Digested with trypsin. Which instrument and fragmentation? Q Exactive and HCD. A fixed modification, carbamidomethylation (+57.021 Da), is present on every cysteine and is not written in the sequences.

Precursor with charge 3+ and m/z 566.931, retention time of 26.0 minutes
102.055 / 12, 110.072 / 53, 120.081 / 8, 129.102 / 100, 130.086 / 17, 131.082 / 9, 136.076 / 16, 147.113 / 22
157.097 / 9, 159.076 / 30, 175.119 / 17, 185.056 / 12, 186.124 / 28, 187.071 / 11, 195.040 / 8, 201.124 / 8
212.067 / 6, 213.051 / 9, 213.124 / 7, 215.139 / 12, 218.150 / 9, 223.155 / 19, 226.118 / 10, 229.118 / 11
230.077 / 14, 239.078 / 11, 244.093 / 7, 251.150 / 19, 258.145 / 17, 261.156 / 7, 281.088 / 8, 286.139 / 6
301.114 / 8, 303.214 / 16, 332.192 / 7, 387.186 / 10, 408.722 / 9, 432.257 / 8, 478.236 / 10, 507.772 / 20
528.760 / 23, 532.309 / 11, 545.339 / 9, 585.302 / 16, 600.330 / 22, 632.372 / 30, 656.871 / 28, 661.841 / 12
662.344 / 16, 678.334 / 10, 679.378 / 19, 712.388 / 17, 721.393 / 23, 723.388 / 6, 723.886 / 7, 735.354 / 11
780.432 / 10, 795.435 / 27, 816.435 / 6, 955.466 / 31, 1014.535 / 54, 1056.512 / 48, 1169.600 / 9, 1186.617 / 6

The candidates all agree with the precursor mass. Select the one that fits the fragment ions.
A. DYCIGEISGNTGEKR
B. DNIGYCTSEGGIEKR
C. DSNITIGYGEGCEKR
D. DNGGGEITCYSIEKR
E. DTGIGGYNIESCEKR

D; DNGGGEITCYSIEKR. Totals of matched b and y ions: 3 for A, 6 for B, 3 for C, 15 for D and 4 for E.

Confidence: 0.99
Marked peaks: y(1) = 175.12 | y(2) = 303.21 | y(3) = 432.26 | y(4) = 545.34 | y(5) = 632.37 | y(6) = 795.44 | y(7) = 955.47 | y(7)²⁺ = 478.24 | y(8) = 1056.51 | y(8)²⁺ = 528.76 | y(9) = 1169.60 | y(9)²⁺ = 585.30 | y(11)²⁺ = 678.33 | y(13)²⁺ = 735.35 | b(2) = 230.08 | b(2)-H2O = 212.07 | b(2)-NH3 = 213.05 | internal GGE = 244.09 | internal GGGE = 301.11 | Imm-E = 102.06 | Imm-Y = 136.08